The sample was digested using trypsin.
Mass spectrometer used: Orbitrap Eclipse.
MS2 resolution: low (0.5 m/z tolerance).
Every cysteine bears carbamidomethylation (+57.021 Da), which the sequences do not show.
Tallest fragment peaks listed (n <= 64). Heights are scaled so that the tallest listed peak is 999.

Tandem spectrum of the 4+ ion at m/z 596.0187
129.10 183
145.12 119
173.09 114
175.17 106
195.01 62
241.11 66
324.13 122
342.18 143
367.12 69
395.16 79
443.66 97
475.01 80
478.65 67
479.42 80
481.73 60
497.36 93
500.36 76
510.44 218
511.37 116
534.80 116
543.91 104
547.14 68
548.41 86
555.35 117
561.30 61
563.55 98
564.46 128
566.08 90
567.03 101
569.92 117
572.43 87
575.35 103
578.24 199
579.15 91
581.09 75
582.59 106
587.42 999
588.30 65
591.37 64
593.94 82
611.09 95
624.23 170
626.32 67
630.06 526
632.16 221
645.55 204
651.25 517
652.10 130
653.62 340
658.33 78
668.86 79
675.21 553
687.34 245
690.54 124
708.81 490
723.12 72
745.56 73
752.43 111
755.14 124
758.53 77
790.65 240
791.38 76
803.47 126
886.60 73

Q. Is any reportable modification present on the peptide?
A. Yes, specifically oxidation on M15.

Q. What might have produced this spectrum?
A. EETAGGEKAEETQAM[Oxidation]KQENER
Match probability: 0.99

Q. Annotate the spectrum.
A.
675.21 y5
651.25 y17+++
708.81 y19+++
790.65 y13++
632.16 y16+++
342.18 b3-H2O
803.47 y6
755.14 y12++
690.54 y11++
569.92 b16+++ or y14+++
175.17 y1
575.35 y9++
658.33 y5-NH3
547.14 y4
241.11 b2-H2O

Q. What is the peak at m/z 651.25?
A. m/z 651.25 is labelled y17+++, which refers to the last 17 residues (GGEKAEETQAMKQENER), charge 3+.